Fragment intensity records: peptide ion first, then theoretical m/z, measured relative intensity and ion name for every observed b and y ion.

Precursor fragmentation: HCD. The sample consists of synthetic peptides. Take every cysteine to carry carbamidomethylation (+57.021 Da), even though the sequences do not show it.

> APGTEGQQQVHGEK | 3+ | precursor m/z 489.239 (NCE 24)
147.113	4	y1
169.097	18	b2
333.177	11	y3
470.236	14	y4
477.244	4	y8++
505.754	14	y9++
569.304	11	y5
570.276	11	y10++
620.799	11	y11++
641.289	7	b7
649.310	100	y12++
660.302	7	b13++
697.363	7	y6
697.837	29	y13++

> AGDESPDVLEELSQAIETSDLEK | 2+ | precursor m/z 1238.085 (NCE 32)
129.066	2	b2
147.113	10	y1
244.093	16	b3
276.155	14	y2
373.135	7	b4
389.239	15	y3
460.167	28	b5
504.266	15	y4
591.298	35	y5
672.247	18	b7
692.346	58	y6
771.316	44	b8
821.389	83	y7
884.400	26	b9
934.473	46	y8
1005.510	68	y9
1008.505	22	y18++
1013.442	13	b10
1116.542	14	y20++
1133.568	32	y10
1142.485	12	b11
1220.600	100	y11
1255.569	8	b12
1333.685	46	y12
1462.727	45	y13
1591.770	49	y14
1704.854	41	y15
1803.922	4	y16

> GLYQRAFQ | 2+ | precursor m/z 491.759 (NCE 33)
147.076	38	y1
171.113	15	b2
294.145	12	y2
521.283	27	y4
618.336	15	b5
649.342	61	y5
689.373	13	b6
812.405	100	y6
836.441	16	b7

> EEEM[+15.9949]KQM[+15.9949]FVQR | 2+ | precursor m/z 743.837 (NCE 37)
175.119	100	y1
259.092	44	b2
303.178	74	y2
388.135	37	b3
402.246	53	y3
476.755	30	y7++
549.314	84	y4
696.350	58	y5
824.408	74	y6
952.503	28	y7

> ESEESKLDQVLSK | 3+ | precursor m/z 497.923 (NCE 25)
147.113	10	y1
217.082	11	b2
234.145	19	y2
287.682	2	y5++
346.124	2	b3
347.229	42	y3
401.737	2	y7++
446.297	29	y4
465.785	24	y8++
509.301	100	y9++
573.822	61	y10++
638.343	49	y11++
681.859	23	y12++
689.383	24	y6
802.467	14	y7

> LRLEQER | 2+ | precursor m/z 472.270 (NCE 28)
175.119	100	y1
270.192	16	b2
304.162	4	y2
383.277	3	b3
385.214	3	b6++
415.728	7	y6++
432.220	23	y3
512.319	29	b4
561.263	14	y4
640.378	12	b5
674.347	54	y5
769.420	91	b6

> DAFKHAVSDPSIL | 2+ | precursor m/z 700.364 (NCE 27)
132.102	3	y1
187.071	4	b2
245.186	20	y2
332.218	2	y3
334.140	3	b3
428.719	2	b8++
429.271	55	y4
462.235	1	b4
486.233	22	b9++
533.798	6	y10++
534.759	9	b10++
544.298	4	y5
578.275	100	b11++
599.294	5	b5
607.332	2	y11++
631.330	4	y6
634.817	65	b12++
642.851	2	y12++
670.331	14	b6
730.398	2	y7
769.399	27	b7
801.435	1	y8
856.431	10	b8
938.494	3	y9
971.458	52	b9
1066.589	2	y10
1068.511	1	b10
1155.543	16	b11
1268.627	2	b12

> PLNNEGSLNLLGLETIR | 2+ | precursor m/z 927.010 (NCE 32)
175.119	17	y1
211.144	30	b2
288.203	2	y2
325.187	36	b3
389.251	17	y3
439.230	16	b4
518.293	21	y4
568.273	21	b5
625.294	3	b6
631.377	9	y5
688.399	81	y6
712.326	2	b7
801.483	45	y7
914.567	38	y8
939.453	4	b9
1028.610	62	y9
1052.537	4	b10
1141.694	37	y10
1228.726	27	y11
1285.747	100	y12
1414.790	28	y13
1528.833	22	y14
1642.876	20	y15